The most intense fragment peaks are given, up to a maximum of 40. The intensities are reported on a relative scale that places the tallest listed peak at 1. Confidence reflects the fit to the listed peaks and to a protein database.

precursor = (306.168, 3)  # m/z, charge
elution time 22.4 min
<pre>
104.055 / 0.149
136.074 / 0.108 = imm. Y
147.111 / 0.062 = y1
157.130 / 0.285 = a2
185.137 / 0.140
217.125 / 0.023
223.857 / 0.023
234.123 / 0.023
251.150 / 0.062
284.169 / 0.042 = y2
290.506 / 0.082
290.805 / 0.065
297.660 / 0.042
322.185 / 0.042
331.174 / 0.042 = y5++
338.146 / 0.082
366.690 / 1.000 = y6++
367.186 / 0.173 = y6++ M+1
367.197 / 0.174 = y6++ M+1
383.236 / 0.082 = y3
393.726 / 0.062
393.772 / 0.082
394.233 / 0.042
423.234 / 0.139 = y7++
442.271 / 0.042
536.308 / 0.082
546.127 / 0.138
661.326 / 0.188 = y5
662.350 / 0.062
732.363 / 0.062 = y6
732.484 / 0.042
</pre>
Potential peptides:
1. ALADYVHK, secure
Formula: C42H65N11O12
Intensity explained: 65%
Measured neutral mass: 915.482 Da

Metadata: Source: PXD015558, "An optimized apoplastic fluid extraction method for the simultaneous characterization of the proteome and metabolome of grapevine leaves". Derived from Vitis vinifera. Apoplastic fluid from vacuum-infiltrated leaves; proteins precipitated with ammonium acetate in methanol, separated by 1D gel into two fractions, in-gel trypsin digestion; nanoLC425 Eksigent coupled to a TripleTOF 6600, search against NCBI Vitis vinifera. The digesting enzyme was trypsin. The mass spectrometer used for acquisition was TripleTOF 6600.